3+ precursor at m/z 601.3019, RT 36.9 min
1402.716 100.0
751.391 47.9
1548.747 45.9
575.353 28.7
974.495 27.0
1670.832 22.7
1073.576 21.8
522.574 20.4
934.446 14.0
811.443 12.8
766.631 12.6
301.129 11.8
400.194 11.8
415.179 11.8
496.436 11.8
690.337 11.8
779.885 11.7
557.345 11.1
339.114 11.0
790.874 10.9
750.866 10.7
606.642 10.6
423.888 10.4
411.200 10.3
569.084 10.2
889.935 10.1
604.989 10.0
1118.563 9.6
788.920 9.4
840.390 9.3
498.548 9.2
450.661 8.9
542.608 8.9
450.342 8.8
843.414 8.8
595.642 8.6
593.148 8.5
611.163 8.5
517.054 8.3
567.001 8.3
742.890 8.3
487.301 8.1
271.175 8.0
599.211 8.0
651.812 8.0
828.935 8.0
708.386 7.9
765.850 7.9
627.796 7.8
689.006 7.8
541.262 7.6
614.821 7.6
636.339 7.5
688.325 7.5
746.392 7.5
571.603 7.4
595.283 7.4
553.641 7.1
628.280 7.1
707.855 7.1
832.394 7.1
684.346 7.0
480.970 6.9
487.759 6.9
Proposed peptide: GGWVNSQVFDHTSVLR
ID confidence: 90%
Alternative assignments: none found
Modified residues: none
Calculated mass: 1800.8907 Da
Mass error: -3.8 ppm
Bonds covered: 5 of 15
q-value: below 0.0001
Protein match: phospholipase C (CCNA_03126, A0A0H3CCF7)
Protein's organism: Caulobacter vibrioides
Matched peaks:
* 575.353 = y5+
* 974.495 = y8+
* 487.759 = y8++
* 1073.576 = y9+
* 1402.716 = y12+
* 751.391 = y13++
* 301.129 = b3+
* 400.194 = b4+
* 271.175 = y2-NH3+
* 557.345 = y5-H2O+
* 742.890 = y13-NH3++
* 1670.832 = y14-NH3+

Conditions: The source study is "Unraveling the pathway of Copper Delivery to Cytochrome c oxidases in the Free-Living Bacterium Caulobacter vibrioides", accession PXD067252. Sample: Caulobacter vibrioides NA1000. Sample details: strain: NA1000; material: whole cells. Protease: trypsin. Recorded on timsTOF Pro.